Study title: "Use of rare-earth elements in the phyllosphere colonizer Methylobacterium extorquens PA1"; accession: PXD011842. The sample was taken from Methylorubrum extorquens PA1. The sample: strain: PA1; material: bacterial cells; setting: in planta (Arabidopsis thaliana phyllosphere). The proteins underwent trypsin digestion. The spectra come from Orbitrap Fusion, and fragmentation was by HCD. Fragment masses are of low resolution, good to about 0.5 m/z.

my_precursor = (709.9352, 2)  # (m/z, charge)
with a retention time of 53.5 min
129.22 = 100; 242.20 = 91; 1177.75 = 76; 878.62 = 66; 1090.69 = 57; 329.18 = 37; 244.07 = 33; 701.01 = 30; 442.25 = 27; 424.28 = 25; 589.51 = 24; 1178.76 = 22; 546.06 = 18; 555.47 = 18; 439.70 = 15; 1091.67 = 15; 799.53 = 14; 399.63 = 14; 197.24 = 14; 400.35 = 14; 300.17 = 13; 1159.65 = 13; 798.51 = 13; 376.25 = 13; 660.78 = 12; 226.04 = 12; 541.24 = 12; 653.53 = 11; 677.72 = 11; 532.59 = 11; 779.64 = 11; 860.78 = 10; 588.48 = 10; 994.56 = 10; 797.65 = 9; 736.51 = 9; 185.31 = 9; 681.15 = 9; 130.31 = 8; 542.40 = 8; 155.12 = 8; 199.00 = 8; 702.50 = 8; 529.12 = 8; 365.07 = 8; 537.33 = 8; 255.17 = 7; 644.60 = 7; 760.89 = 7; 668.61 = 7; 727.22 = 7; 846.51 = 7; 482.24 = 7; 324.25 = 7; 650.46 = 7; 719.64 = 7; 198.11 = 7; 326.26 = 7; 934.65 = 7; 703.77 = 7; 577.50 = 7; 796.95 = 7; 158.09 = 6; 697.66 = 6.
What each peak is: y1-H2O (129.22) | b2 (242.20) | y11 (1177.75) | y8 (878.62) | y10 (1090.69) | b3 (329.18) | y2 (244.07) | parent-H2O(2+) (701.01) | y4 (442.25) | y4-H2O (424.28) | y11(2+) (589.51) | y11 iso1 (1178.76) | y10(2+) (546.06) | y5 (555.47) | y10 iso1 (1091.67) | y11-H2O (1159.65) | b7(2+) (376.25) | b5 (541.24) | y12(2+) (653.53) | b11(2+) (588.48) | y5-H2O (537.33) | y12-H2O(2+) (644.60) | b8-H2O (846.51) | y6-H2O (650.46)
Match: LKSPDPILIPTPK 99%
Chemical formula: C67H115N15O18; Theoretical neutral mass: 1417.8545 Da; Precursor error: +1.0 ppm; Bond coverage: 8 of 12; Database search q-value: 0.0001; Neutral mass: 1417.856 Da; Order taken from the database: P4-D5, P6-I7, P10-T11, P12-K13